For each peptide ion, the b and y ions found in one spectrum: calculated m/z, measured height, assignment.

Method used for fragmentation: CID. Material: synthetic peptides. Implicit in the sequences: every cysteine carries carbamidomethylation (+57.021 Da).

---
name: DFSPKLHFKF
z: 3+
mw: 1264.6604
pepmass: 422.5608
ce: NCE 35
mz: [166.09, 221.13, 263.10, 288.14, 289.66, 294.18, 344.69, 346.20, 350.13, 410.25, 413.22, 441.25, 447.19, 458.77, 502.29, 550.80, 575.82, 578.31, 688.37, 691.39, 819.49, 825.43, 916.54, 972.49]
intensity: [1, 1, 13, 1, 1, 1, 1, 1, 4, 12, 2, 3, 1, 27, 100, 6, 3, 1, 1, 1, 1, 1, 1, 1]
ann: ["y(1)", "y(3)²⁺", "b(2)", "b(5)²⁺", "y(4)²⁺", "y(2)", "b(6)²⁺", "y(5)²⁺", "b(3)", "y(6)²⁺", "b(7)²⁺", "y(3)", "b(4)", "y(7)²⁺", "y(8)²⁺", "b(9)²⁺", "y(9)²⁺", "y(4)", "b(6)", "y(5)", "y(6)", "b(7)", "y(7)", "b(8)"]

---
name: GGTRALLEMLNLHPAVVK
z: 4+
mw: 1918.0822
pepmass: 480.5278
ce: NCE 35
mz: [147.11, 173.13, 216.10, 217.47, 222.12, 246.18, 257.17, 278.66, 293.18, 325.70, 330.87, 335.21, 345.25, 372.20, 374.55, 382.24, 399.73, 416.29, 417.57, 439.27, 443.24, 455.26, 465.25, 469.59, 495.81, 501.94, 513.34, 516.64, 521.79, 556.32, 558.64, 561.33, 578.81, 591.67, 602.35, 621.36, 625.85, 635.35, 650.40, 669.40, 682.39, 703.88, 763.48, 787.93, 798.45, 852.50, 877.53, 903.03, 929.49, 931.54, 1042.57, 1156.61]
intensity: [1, 1, 1, 1, 1, 1, 1, 7, 1, 3, 3, 19, 1, 4, 15, 6, 16, 4, 9, 27, 4, 26, 13, 2, 45, 1, 5, 1, 3, 16, 2, 76, 2, 1, 10, 7, 100, 1, 2, 14, 31, 1, 1, 1, 7, 1, 1, 1, 1, 1, 1, 1]
ann: ["y(1)", "y(3)²⁺", "b(3)", "y(6)³⁺", "b(5)²⁺", "y(2)", "y(5)²⁺", "b(6)²⁺", "y(8)³⁺", "y(6)²⁺", "y(9)³⁺", "b(7)²⁺", "y(3)", "b(4)", "y(10)³⁺", "y(7)²⁺", "b(8)²⁺", "y(4)", "y(11)³⁺", "y(8)²⁺", "b(5)", "y(12)³⁺", "b(9)²⁺", "b(13)³⁺", "y(9)²⁺", "b(14)³⁺", "y(5)", "y(14)³⁺", "b(10)²⁺", "b(6)", "b(16)³⁺", "y(10)²⁺", "b(11)²⁺", "b(17)³⁺", "y(16)³⁺", "y(17)³⁺", "y(11)²⁺", "b(12)²⁺", "y(6)", "b(7)", "y(12)²⁺", "b(13)²⁺", "y(7)", "b(15)²⁺", "b(8)", "y(15)²⁺", "y(8)", "y(16)²⁺", "b(9)", "y(17)²⁺", "b(10)", "b(11)"]

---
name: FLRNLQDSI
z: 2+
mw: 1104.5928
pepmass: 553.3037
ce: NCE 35
mz: [219.13, 261.16, 266.16, 322.70, 334.16, 386.73, 417.26, 444.24, 462.22, 479.77, 487.76, 531.30, 575.30, 644.39, 689.35, 772.45, 845.45, 887.47, 958.53, 974.51]
intensity: [13, 3, 1, 1, 11, 6, 15, 21, 14, 12, 100, 5, 2, 24, 8, 62, 18, 35, 2, 15]
ann: ["y(2)", "b(2)", "b(4)²⁺", "b(5)²⁺", "y(3)", "b(6)²⁺", "b(3)", "b(7)²⁺", "y(4)", "y(8)²⁺", "b(8)²⁺", "b(4)", "y(5)", "b(5)", "y(6)", "b(6)", "y(7)", "b(7)", "y(8)", "b(8)"]

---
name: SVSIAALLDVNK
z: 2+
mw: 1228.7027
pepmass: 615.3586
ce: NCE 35
mz: [187.11, 261.16, 274.14, 351.21, 360.22, 387.22, 422.25, 458.26, 475.25, 522.31, 529.30, 588.34, 642.38, 701.42, 755.47, 772.46, 843.49, 870.49, 956.58, 969.56, 1043.61, 1083.60]
intensity: [5, 3, 5, 3, 7, 9, 4, 7, 18, 15, 5, 22, 4, 17, 5, 26, 100, 3, 4, 4, 22, 12]
ann: ["b(2)", "y(2)", "b(3)", "y(6)²⁺", "y(3)", "b(4)", "y(8)²⁺", "b(5)", "y(4)", "y(10)²⁺", "b(6)", "y(5)", "b(7)", "y(6)", "b(8)", "y(7)", "y(8)", "b(9)", "y(9)", "b(10)", "y(10)", "b(11)"]

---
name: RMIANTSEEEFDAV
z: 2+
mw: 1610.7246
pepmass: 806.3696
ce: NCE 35
mz: [288.15, 304.15, 401.23, 451.22, 452.22, 472.27, 516.74, 580.26, 581.26, 586.31, 654.80, 687.36, 709.30, 712.31, 747.83, 774.39, 838.35, 903.44, 925.38, 1026.43, 1032.48, 1140.47, 1161.52, 1211.51, 1308.59, 1324.59, 1423.62, 1494.65]
intensity: [2, 2, 4, 3, 1, 3, 1, 3, 7, 5, 8, 11, 5, 66, 100, 13, 3, 10, 2, 1, 11, 2, 17, 3, 10, 1, 2, 1]
ann: ["b(2)", "y(3)", "b(3)", "y(4)", "b(8)²⁺", "b(4)", "b(9)²⁺", "y(5)", "b(10)²⁺", "b(5)", "b(11)²⁺", "b(6)", "y(6)", "b(12)²⁺", "b(13)²⁺", "b(7)", "y(7)", "b(8)", "y(8)", "y(9)", "b(9)", "y(10)", "b(10)", "y(11)", "b(11)", "y(12)", "b(12)", "b(13)"]